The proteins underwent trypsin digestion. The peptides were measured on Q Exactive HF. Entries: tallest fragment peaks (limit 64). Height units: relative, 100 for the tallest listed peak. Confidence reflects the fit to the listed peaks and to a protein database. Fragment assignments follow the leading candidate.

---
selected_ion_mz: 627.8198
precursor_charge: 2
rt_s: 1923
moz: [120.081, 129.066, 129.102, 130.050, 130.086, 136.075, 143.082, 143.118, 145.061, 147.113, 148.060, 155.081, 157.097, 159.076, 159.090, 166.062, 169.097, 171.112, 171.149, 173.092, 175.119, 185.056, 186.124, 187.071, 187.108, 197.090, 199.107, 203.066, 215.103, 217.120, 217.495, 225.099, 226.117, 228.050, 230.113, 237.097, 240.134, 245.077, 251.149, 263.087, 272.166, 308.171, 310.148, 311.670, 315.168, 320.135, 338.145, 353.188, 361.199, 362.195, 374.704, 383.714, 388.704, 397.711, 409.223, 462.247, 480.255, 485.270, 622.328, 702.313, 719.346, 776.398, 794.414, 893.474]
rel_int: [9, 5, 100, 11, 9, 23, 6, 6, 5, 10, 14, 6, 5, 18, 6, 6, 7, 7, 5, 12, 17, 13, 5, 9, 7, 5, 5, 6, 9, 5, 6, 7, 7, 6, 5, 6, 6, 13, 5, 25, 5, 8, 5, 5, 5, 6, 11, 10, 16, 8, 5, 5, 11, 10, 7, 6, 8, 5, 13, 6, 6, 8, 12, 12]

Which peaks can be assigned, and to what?
- y1-H2O+, 130.050
- y1+, 148.060
- a2+, 159.076
- b2+, 187.071
- y2-H2O+, 245.077
- y2+, 263.087
- GLH internal, 308.171
- HTA internal, 310.148
- b6++, 311.670
- b3+, 315.168
- b7-H2O++, 353.188
- b7++, 362.195
- b8-H2O++, 388.704
- b8++, 397.711
- b5+, 485.270
- b6+, 622.328
- b8-H2O+, 776.398
- b8+, 794.414
- b9+, 893.474

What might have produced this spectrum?
#1 DAKGLHTAVVDE (confident)